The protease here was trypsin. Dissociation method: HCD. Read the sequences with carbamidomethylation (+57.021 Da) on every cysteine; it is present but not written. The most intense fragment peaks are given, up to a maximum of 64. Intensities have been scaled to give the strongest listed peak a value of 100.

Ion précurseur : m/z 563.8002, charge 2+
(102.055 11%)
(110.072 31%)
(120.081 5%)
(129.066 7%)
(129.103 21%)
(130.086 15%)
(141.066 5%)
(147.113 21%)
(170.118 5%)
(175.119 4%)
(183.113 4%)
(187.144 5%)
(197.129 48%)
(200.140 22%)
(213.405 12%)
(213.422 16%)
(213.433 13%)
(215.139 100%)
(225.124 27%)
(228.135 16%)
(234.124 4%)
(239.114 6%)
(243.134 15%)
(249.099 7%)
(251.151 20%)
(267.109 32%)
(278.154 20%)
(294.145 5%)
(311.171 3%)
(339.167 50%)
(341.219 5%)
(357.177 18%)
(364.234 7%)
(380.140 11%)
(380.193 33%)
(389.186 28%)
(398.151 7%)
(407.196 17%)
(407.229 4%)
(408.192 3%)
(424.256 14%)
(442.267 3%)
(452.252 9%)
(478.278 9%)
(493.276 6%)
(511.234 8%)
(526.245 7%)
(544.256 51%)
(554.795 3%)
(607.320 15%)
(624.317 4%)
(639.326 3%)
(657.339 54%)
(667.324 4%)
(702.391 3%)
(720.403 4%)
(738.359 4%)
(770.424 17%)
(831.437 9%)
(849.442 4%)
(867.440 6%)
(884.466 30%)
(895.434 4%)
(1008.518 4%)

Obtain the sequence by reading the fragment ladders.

The precursor at m/z 563.8002, charge 2+, has a neutral mass of 1125.586 Da.

y series, reading in from the C-terminus, initial value water plus a proton (19.018):
y1 147.113: +128.095 = K
y2 278.154: +131.041 = M
y3 407.196: +129.042 = E
y4 544.256: +137.060 = H
y5 657.339: +113.083 = L/I
y6 770.424: +113.085 = L/I
y7 884.466: +114.042 = N
Remainder from the last y ion to MH+: 242.13 = a gap consistent with E + L/I, or K + N

b series, N-terminal end first, starting from the mass of a proton (1.007):
b2 243.134: +242.127 = a gap consistent with E + L/I, or K + N
b3 357.177: +114.043 = N
b? 720.403: +363.226 = an unassigned stretch
b? 849.442: +129.039 = E
What is left from the last b ion to MH+ less water: 259.14 = a gap consistent with K + M

From these steps alone: <gap 242.127>NLLHEMK. I and L are not distinguished.

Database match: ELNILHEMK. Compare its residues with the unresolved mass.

242.127 = EL (calculated 242.127)
Total: 1125.585 Da calculated, 1125.586 Da from the precursor.

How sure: firm, 99%
Fragment assignments: {"y1": 147.113, "y2": 278.154, "y3": 407.196, "y4": 544.256, "y5": 657.339, "y6": 770.424, "y7": 884.466, "b2": 243.134, "b3": 357.177, "b6": 720.403, "b7": 849.442, "y1-H2O": 129.103, "y1-NH3": 130.086, "y3-H2O": 389.186, "y4-H2O": 526.245, "y5-H2O": 639.326, "y7-NH3": 867.440, "b2-H2O": 225.124, "b3-H2O": 339.167, "b4-H2O": 452.252, "b6-H2O": 702.391, "b7-H2O": 831.437, "a1": 102.055, "a2": 215.139, "p-H2O++": 554.795, "internal-LN-CO": 200.140, "internal-LN": 228.135, "internal-HE-CO": 239.114, "internal-HE-H2O": 249.099, "internal-LH": 251.151, "internal-HE": 267.109, "internal-LNI": 341.219, "internal-ILH": 364.234, "internal-HEM-H2O": 380.140, "internal-LHE": 380.193, "internal-HEM": 398.151, "internal-NILH": 478.278, "internal-ILHE": 493.276, "internal-LHEM": 511.234, "immonium H": 110.072}